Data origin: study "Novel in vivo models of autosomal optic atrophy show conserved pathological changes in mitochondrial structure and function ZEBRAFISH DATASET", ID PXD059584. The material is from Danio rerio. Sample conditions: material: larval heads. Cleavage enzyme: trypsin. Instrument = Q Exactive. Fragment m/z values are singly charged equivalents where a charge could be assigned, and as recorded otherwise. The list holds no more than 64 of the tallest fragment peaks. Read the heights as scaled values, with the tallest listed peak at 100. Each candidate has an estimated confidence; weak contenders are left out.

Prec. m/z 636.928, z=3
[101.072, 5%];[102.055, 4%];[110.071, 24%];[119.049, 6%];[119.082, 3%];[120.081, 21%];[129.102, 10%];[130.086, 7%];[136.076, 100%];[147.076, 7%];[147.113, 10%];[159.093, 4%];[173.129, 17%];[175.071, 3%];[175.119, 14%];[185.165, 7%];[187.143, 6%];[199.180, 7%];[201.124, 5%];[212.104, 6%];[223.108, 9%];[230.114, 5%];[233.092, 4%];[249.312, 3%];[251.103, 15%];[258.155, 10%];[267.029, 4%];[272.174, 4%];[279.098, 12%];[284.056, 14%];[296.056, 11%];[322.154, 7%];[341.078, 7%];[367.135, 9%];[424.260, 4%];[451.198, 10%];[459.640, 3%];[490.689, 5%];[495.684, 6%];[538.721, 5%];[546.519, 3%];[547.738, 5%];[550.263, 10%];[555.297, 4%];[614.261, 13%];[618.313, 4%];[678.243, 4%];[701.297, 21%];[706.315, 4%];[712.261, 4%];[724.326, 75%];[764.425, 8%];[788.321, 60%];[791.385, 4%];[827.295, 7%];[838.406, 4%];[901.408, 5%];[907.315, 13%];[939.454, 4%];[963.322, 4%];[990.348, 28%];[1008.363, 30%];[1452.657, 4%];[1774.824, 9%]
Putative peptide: YDFDHNDTISSYEM[+15.9949]R (prob. 99%)
Formula: C81H113N21O31S
Theoretical neutral mass: 1907.7632 Da
Intensity explained: 71%
Backbone bonds with an ion: 10 of 14
Assignments: 102.055 -> imm. E, 110.071 -> imm. H, 120.081 -> imm. F, 136.076 -> imm. Y, 147.076 -> int. SS-CO, 173.129 -> int. IS-CO, 175.071 -> int. SS, 175.119 -> y1+, 201.124 -> int. IS, 251.103 -> a2+, 258.155 -> y2-CH4SO+, 279.098 -> b2+, 322.154 -> y2+, 367.135 -> int. DHN, 451.198 -> y3+, 495.684 -> b8-H2O++, 550.263 -> y4-CH4SO+, 614.261 -> y4+, 678.243 -> b5+, 701.297 -> y5+, 724.326 -> y6-CH4SO+, 788.321 -> y6+, 901.408 -> y7+, 907.315 -> b7+, 990.348 -> b8-H2O+, 1008.363 -> b8+